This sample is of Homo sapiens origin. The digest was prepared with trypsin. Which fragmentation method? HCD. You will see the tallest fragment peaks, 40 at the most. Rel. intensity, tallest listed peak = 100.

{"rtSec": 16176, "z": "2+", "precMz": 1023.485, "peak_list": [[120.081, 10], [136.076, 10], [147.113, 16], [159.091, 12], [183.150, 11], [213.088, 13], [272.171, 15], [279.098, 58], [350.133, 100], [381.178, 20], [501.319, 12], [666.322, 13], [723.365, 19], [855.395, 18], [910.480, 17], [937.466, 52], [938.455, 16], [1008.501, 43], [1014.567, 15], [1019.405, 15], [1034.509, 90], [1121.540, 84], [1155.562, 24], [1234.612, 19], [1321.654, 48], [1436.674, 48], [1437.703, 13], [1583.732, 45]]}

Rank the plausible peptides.
YDAIFDSLSPVN[+0.9840]GFLSGDK (0.99)

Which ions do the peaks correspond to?
350.133,b3
1034.509,y10
1121.540,y11
279.098,b2
937.466,y9
1321.654,y13
1436.674,y14
1583.732,y15
723.365,y7
1234.612,y12
147.113,y1
136.076,imm Y
120.081,imm F